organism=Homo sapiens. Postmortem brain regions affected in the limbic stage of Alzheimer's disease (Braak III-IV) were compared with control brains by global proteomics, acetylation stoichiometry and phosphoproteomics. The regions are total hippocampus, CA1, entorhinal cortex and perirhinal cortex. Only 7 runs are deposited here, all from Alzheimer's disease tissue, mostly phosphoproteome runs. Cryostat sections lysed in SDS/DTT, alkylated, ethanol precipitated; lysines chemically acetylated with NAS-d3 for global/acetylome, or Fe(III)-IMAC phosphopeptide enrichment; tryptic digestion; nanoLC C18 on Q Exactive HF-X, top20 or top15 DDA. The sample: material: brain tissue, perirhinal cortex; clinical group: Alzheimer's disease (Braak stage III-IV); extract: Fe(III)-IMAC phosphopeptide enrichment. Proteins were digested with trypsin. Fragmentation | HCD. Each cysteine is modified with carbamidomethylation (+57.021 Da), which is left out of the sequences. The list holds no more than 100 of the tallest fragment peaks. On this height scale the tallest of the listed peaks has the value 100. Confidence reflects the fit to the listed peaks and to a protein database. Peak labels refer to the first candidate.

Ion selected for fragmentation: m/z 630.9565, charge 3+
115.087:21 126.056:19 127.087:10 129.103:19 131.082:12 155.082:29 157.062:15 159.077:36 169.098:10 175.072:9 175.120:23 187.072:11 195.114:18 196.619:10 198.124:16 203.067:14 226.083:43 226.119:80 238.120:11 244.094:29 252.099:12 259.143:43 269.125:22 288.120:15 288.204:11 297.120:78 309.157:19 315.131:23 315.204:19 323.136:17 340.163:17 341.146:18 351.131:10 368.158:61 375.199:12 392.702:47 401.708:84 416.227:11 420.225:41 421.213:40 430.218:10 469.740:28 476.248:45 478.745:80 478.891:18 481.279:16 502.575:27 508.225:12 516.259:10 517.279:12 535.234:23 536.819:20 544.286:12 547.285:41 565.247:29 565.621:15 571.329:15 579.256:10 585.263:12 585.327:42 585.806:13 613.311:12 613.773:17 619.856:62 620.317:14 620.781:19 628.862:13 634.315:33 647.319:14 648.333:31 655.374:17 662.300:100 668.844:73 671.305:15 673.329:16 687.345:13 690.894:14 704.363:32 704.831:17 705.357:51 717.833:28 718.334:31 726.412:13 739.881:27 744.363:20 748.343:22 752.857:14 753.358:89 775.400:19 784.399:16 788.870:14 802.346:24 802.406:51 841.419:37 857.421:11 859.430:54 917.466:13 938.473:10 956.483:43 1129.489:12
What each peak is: 315.204 y3 | 579.256 y5 | 585.806 y11(2+) | 717.833 y13(2+) | 753.358 y14(2+) | 788.870 y15(2+) | 244.094 b2 | 315.131 b3 | 129.103 y1-H2O | 481.279 y5-H3PO4 | 956.483 y9-H2O | 478.745 y9-H2O(2+) | 536.819 y11-H3PO4(2+) | 620.317 y12-H3PO4(2+) | 668.844 y13-H3PO4(2+) | 704.363 y14-H3PO4(2+) | 739.881 y15-H3PO4(2+) | 775.400 y16-H3PO4(2+) | 226.083 b2-H2O | 297.120 b3-H2O | 368.158 b4-H2O | 718.334 y13(2+) isotope
Proposed sequence: ENAAAPS(ph)PVRAPAPS(ph)PAK (confidence 90%)
Mods: phosphorylation on S7 and phosphorylation on S15
Elemental formula: C75H125N23O30P2
Calculated mass: 1889.8438 Da
Precursor mass error: +2.0 ppm
Matched intensity: 30%
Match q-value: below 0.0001
Protein match: Paralemmin-1 (PALM, O75781)
Measured neutral mass: 1889.848 Da